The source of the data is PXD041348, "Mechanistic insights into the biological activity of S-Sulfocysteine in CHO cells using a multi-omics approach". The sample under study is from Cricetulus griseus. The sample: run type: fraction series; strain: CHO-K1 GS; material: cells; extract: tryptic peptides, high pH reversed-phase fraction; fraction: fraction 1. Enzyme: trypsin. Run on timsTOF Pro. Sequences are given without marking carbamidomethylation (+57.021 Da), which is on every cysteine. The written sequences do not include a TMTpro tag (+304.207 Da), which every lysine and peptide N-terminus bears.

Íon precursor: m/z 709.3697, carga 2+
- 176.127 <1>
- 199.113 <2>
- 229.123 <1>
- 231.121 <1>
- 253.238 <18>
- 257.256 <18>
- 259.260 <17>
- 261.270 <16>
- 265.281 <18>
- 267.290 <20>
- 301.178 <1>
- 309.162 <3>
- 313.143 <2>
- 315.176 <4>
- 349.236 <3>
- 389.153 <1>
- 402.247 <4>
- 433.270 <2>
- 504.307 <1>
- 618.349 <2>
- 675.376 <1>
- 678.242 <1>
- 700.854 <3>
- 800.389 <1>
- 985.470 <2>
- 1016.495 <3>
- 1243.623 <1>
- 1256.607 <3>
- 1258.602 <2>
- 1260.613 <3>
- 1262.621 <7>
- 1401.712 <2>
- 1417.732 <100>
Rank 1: QANGPEDLNR
P(correct): 85%
Could also be: none of these [15%]
Modified residues: only the fixed ones
Precursor mass error: -2.4 ppm
Intensity explained: 46%
Bonds covered: 6 of 9
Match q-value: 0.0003
Species: Cricetulus griseus
Measured neutral mass: 1416.725 Da
Peptide ends: one end was not made by the enzyme
Order not shown by the fragments: P5-D7, L8-N9
Peak labels: precursor 1417.732 | y3 402.247 | b7 1016.495 | precursor-NH3^2 700.854 | y9 985.470 | b3 618.349 | b1 433.270 | b2 504.307 | b4 675.376 | y7 800.389 | b9 1243.623